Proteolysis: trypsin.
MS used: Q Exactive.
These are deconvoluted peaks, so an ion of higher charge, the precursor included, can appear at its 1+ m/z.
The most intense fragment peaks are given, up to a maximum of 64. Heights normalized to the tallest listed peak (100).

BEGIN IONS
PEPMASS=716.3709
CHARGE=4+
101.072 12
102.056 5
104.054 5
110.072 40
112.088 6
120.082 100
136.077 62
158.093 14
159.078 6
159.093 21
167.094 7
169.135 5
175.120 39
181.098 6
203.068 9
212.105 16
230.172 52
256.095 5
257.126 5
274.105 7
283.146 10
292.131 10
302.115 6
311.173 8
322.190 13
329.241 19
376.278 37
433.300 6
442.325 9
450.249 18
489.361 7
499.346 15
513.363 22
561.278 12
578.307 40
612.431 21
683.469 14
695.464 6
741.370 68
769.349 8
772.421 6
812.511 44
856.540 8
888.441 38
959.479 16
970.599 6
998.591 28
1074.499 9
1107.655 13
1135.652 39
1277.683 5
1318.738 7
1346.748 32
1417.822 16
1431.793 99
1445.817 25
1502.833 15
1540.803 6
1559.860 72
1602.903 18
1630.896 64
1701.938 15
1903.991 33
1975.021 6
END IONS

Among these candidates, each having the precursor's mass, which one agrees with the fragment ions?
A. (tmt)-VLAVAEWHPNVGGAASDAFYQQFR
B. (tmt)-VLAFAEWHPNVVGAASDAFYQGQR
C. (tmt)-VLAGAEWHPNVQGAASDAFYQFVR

A, sequence (tmt)-VLAVAEWHPNVGGAASDAFYQQFR. Totals of matched b and y ions: 24 for A, 4 for B and 4 for C.

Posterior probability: 99%
Assigned peaks: y1 +R = 175.120 | y2 +F = 322.190 | y3 +Q = 450.249 | y4 +Q = 578.307 | y5 +Y = 741.370 | y6 +F = 888.441 | y7 +A = 959.479 | y8 +D = 1074.499 | b1 +(tmt)-V = 329.241 | b2 +L = 442.325 | b3 +A = 513.363 | b4 +V = 612.431 | b5 +A = 683.469 | b6 +E = 812.511 | b7 +W = 998.591 | b8 +H = 1135.652 | b10 +PN = 1346.748 | b11 +V = 1445.817 | b12 +G = 1502.833 | b13 +G = 1559.860 | b14 +A = 1630.896 | b15 +A = 1701.938 | b17 +SD = 1903.991 | b18 +A = 1975.021 | y1-NH3 = 158.093 | y4-NH3 = 561.278 | a7 = 970.599 | a8 = 1107.655 | a11 = 1417.822 | a14 = 1602.903 | int. AS = 159.078 | int. SD = 203.068 | int. PN = 212.105 | int. ASD-H2O = 256.095 | int. QQ = 257.126 | int. ASD = 274.105 | int. YQ = 292.131 | int. PNV = 311.173 | Imm-Q = 101.072 | Imm-E = 102.056 | Imm-H = 110.072 | Imm-R-NH3 = 112.088 | Imm-F = 120.082 | Imm-Y = 136.077 | Imm-W = 159.093 | tag ion = 230.172